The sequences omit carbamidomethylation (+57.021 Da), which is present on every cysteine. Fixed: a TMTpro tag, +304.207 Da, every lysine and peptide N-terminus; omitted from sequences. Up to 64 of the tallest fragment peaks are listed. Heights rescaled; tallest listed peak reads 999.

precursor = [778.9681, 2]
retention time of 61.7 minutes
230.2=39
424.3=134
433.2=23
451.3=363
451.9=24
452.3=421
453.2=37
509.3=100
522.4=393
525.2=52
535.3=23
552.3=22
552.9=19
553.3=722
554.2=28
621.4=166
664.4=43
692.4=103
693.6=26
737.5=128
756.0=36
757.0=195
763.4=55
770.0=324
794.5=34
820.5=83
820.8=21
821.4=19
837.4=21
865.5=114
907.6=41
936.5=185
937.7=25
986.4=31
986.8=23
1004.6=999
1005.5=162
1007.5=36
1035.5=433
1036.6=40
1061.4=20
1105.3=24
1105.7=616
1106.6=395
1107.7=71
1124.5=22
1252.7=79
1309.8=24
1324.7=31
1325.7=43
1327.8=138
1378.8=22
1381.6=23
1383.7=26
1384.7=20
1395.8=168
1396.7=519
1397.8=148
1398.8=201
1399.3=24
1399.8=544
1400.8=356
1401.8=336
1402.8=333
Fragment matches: 451.3 (y1), 522.4 (y2), 621.4 (y3), 692.4 (y4), 763.4 (y5), 820.5 (y6), 907.6 (y7), 1004.6 (y8), 1105.7 (y9), 452.3 (b1), 553.3 (b2), 737.5 (b4), 794.5 (b5), 865.5 (b6), 936.5 (b7), 1035.5 (b8), 433.2 (y1-18), 535.3 (b2-18), 424.3 (a1), 525.2 (a2), 837.4 (a6), 1007.5 (a8), 770.0 (prec-18(2+)), 453.2 (b1 M+1), 554.2 (b2 M+1), 693.6 (y4 M+1), 1005.5 (y8 M+1), 1036.6 (b8 M+1)
Top hit: FTPSGAAVAK, firm
Formula: C59[13C]14H119N13[15N]4O19 | Mass error: -0.2 ppm | Share of listed intensity explained: 58% | Backbone bonds with an ion: 9 of 9 | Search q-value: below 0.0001 | Neutral mass: 1555.922 Da | Order not shown by the fragments: none

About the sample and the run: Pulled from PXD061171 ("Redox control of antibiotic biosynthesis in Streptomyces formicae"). Material from Streptomyces formicae was analysed. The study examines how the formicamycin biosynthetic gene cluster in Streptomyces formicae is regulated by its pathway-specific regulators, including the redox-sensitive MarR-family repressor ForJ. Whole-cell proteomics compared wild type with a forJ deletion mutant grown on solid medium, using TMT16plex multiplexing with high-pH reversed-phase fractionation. Sample details: material: whole-cell biomass; medium: SFM agar; time: 5 days growth. Cleaved with trypsin. For these measurements the instrument was Orbitrap Eclipse and fragmentation was done by CID. The fragment scans are low resolution (about ±0.5 m/z).